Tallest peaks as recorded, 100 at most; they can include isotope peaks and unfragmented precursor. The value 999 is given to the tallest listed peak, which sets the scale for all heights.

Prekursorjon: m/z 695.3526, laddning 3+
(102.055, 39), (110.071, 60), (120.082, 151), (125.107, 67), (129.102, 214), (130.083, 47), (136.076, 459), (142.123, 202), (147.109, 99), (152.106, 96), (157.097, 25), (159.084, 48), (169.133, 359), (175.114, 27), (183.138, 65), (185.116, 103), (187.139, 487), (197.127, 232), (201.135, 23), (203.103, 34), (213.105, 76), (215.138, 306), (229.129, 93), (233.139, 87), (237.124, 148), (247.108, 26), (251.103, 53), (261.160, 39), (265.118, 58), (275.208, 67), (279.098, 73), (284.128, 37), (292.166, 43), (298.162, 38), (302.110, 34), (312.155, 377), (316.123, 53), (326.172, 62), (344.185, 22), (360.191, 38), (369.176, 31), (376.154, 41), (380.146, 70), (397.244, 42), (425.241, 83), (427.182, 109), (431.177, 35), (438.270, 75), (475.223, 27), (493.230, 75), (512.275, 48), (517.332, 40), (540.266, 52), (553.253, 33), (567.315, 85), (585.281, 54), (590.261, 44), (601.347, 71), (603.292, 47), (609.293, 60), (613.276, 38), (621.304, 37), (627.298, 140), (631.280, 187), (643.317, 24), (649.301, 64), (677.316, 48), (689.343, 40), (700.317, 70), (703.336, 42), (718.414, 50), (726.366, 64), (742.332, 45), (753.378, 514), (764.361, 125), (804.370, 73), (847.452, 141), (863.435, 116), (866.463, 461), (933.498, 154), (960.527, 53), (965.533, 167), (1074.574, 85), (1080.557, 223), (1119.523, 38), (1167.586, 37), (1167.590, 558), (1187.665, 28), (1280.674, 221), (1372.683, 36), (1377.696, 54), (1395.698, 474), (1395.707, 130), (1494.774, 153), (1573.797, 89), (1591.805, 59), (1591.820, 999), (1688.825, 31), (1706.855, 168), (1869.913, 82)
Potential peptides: {"LTYDPVDLSDVLGEEYKK": "99%"}
Modified residues: none; Calculated mass: 2083.0361 Da; Precursor error: -0.1 ppm; Intensity explained: 62%; Measured neutral mass: 2083.036 Da; Order not fixed by the main ion series: L1-T2, G13-E14
Ions assigned: imm. E = 102.055; y1-H2O+ = 129.102; imm. Y = 136.076; b2-H2O+ = 197.127; b2+ = 215.138; int(TY-CO) = 237.124; int(TY-H2O) = 247.108; int(YD-CO) = 251.103; int(TY) = 265.118; y2+ = 275.208; int(YD) = 279.098; int(YK) = 292.166; int(DPV) = 312.155; b3-H2O+ = 360.191; int(YDP) = 376.154; int(TYD) = 380.146; int(PVDL) = 425.241; int(DPVD) = 427.182; int(DLSD) = 431.177; y3+ = 438.270; b4-H2O+ = 475.223; b4+ = 493.230; int(PVDLS) = 512.275; y4+ = 567.315; int(PVDLSD) = 627.298; b6+ = 689.343; y6+ = 753.378; b7+ = 804.370; y7+ = 866.463; y8+ = 965.533; y9+ = 1080.557; b10+ = 1119.523; y10+ = 1167.590; y11+ = 1280.674; y12-H2O+ = 1377.696; y12+ = 1395.698; y13+ = 1494.774; y14-H2O+ = 1573.797; y14+ = 1591.820; y15-H2O+ = 1688.825; y15+ = 1706.855; y16+ = 1869.913

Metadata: Peptides were generated by digestion with trypsin.